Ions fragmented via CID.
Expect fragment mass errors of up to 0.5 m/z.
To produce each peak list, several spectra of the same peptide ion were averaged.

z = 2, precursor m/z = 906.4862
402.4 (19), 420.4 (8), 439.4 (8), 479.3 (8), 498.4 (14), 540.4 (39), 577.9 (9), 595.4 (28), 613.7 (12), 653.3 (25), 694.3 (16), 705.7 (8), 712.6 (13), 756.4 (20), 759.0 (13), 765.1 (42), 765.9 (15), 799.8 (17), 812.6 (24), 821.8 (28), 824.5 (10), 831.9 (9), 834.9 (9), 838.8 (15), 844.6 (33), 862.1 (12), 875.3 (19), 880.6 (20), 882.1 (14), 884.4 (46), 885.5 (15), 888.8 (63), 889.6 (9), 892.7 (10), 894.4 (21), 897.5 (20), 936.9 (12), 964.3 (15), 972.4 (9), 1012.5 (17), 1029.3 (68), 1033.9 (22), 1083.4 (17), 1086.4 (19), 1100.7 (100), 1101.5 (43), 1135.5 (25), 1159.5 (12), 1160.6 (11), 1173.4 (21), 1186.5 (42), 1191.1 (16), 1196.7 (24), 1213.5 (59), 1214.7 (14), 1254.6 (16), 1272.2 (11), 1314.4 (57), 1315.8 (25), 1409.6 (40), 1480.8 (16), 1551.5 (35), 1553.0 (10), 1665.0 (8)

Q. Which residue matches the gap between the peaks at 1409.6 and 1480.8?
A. The distance between the peaks is 71.2, which fits the residue mass of alanine (A), 71.0.

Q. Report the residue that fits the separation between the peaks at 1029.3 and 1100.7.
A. The spacing of 71.4 matches alanine (A), whose residue mass is 71.0.

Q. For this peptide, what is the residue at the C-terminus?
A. Lysine, symbol K.

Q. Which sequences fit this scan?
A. AVLDVTLADNFLHAANK
Estimated confidence: 0.99

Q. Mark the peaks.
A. 540.4 -> y5 | 653.3 -> y6 | 1029.3 -> y9 | 1100.7 -> y10 | 1213.5 -> y11 | 1314.4 -> y12 | 765.1 -> y14++ | 498.4 -> b5 | 1012.5 -> b10 | 1159.5 -> b11 | 1409.6 -> b13 | 1480.8 -> b14 | 1551.5 -> b15 | 1083.4 -> y10-NH3 | 694.3 -> b7-H2O | 1254.6 -> b12-H2O | 897.5 -> precursor-H2O++ | 1101.5 -> y10 13C | 1160.6 -> b11 13C | 1214.7 -> y11 13C

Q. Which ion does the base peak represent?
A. The ion observed at m/z 1100.7 is y10. It represents the last 10 residues (ADNFLHAANK), charge 1+.

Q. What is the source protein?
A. Uncharacterized protein C962.01 (SPCC962.01, O14065), residues 1201 to 1217.

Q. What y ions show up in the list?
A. y5, y6, y9, y10, y11, y12 and y14.

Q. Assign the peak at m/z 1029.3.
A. m/z 1029.3 is identified as y9, representing the last 9 residues (DNFLHAANK), charge 1+.